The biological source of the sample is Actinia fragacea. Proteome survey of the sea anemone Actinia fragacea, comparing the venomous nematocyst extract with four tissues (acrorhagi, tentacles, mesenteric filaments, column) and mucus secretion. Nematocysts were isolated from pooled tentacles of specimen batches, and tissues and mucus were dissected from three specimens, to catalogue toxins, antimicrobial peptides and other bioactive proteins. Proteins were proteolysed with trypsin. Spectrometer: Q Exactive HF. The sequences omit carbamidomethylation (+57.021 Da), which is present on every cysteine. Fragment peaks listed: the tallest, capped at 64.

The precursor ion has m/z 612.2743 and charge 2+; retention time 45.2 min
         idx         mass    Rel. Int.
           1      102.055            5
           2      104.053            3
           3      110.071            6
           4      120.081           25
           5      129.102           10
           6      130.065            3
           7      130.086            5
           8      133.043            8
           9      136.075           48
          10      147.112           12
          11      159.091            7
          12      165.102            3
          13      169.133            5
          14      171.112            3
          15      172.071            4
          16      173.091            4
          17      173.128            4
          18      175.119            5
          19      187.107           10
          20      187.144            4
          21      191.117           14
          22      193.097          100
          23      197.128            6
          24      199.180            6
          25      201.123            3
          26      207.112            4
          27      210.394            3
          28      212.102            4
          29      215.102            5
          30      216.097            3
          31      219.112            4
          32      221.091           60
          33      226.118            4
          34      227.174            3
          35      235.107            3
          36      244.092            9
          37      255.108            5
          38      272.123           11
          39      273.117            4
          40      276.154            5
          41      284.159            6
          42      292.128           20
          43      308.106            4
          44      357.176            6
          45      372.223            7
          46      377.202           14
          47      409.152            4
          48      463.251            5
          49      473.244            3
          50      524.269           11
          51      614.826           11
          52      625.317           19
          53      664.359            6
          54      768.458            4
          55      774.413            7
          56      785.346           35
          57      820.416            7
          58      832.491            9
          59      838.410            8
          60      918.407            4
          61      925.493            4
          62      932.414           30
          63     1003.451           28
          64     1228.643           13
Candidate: GYAFCTFTEK
Chance of being right: 99%
Elemental formula: C56H78N12O17S | Calculated monoisotopic mass: 1222.5329 Da | Backbone bonds with an ion: 8 of 9 | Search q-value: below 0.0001
Matched peaks: 102.055 -> imm. E | 120.081 -> imm. F | 129.102 -> y1-H2O | 130.086 -> y1-NH3 | 133.043 -> imm. C(cam) | 136.075 -> imm. Y | 147.112 -> y1 | 191.117 -> int. AF-CO | 193.097 -> a2 | 207.112 -> int. YA-CO | 219.112 -> int. AF | 221.091 -> b2 | 235.107 -> int. YA | 276.154 -> y2 | 292.128 -> b3 | 308.106 -> int. FC | 377.202 -> y3 | 409.152 -> int. FCT | 524.269 -> y4 | 625.317 -> y5 | 785.346 -> y6 | 932.414 -> y7 | 1003.451 -> y8